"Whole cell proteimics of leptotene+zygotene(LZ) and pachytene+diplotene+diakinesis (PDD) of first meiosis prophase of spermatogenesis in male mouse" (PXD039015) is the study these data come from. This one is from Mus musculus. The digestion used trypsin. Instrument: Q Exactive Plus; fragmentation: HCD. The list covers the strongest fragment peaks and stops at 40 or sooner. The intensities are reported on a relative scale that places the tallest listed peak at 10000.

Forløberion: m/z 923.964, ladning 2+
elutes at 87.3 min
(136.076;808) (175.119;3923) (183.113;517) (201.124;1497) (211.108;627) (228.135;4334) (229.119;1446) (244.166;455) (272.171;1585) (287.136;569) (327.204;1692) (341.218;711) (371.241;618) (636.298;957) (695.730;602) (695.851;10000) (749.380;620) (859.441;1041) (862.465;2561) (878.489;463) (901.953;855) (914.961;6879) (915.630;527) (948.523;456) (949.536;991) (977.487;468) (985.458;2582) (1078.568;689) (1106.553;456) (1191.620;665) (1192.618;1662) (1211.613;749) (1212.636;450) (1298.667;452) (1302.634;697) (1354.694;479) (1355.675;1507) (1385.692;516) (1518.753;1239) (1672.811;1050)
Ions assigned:
175.119  y1
201.124  a2
211.108  b2-H2O
229.119  b2
287.136  y2-NH3
636.298  y6
695.851  y13^2+
749.380  y7
859.441  y16^2+
862.465  y8
914.961  precursor-H2O^2+
977.487  y9
985.458  b9
1211.613  b11
1298.667  b12
1302.634  y12-NH3
1385.692  b13
1672.811  b16
Top hit: EVLDAGREDIISSGTER (0.99)
Modified residues: none | Molecular formula: C75H127N23O31 | Calculated mass: 1845.9068 Da | Matched intensity: 63% | Bonds covered: 10 of 16 | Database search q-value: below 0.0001
Further peaks fit a co-eluting peptide: INVYYNEATGGKYVPR [z=2] - b2 228.135, y2 272.171, b3 327.204, y3 371.241, y9 948.523, y11 1191.620